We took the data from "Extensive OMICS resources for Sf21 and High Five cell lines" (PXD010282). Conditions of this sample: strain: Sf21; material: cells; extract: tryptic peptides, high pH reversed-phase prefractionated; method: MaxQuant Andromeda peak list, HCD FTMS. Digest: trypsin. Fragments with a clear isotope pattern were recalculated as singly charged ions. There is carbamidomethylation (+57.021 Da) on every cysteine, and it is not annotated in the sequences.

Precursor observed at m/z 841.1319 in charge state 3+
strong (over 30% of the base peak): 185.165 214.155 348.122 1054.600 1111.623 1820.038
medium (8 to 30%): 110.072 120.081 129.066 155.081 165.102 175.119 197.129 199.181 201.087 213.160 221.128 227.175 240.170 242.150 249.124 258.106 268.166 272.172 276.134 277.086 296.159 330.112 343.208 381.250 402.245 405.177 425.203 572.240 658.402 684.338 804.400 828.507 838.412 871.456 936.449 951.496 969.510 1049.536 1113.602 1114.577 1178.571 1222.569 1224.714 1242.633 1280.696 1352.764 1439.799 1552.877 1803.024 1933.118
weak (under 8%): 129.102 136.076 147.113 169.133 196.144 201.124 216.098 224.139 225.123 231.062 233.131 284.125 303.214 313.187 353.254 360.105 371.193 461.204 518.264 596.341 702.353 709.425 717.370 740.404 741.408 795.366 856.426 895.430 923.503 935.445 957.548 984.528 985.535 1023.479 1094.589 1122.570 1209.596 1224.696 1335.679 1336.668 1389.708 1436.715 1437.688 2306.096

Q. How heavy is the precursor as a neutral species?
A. It comes to 2520.374 Da, via (m/z − 1.00728) × 3.

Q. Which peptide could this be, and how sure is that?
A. QIAEM(+15.99)LPGILSQLGPEGLNQLKR (near certain, 99%)

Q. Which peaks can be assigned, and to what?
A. 1111.623 = y10, 1820.038 = y17, 1054.600 = y9, 214.155 = a2, 348.122 = AEM(+15.99) internal, 1439.799 = y13, 175.119 = y1, 1224.714 = y11, 828.507 = y7, 268.166 = LPG internal, 227.175 = IL internal, 199.181 = IL-CO internal, 951.496 = b9-H2O, 242.150 = b2, 201.087 = AE internal, 684.338 = b6-H2O, 425.203 = b4-NH3, 155.081 = PG internal, 572.240 = b5-NH3, 277.086 = EM(+15.99) internal, 1803.024 = y17-NH3, 838.412 = b8-H2O, 658.402 = y5, 1552.877 = y14, 381.250 = LPGI internal, 296.159 = b3-NH3, 1352.764 = y12, 1933.118 = y18, 969.510 = b9, 330.112 = AEM(+15.99)-H2O internal, 216.098 = SQ internal, 856.426 = b8, 596.341 = PGILSQ internal, 284.125 = GPE internal, 303.214 = y2, 702.353 = b6, 313.187 = b3, 201.124 = LS internal, 224.139 = b2-H2O, 957.548 = y8, 225.123 = b2-NH3, 461.204 = IAEM(+15.99) internal, 1094.589 = y10-NH3

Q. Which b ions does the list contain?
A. b2, b3, b6, b8 and b9.

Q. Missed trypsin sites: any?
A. Yes: after K22 (1 in all).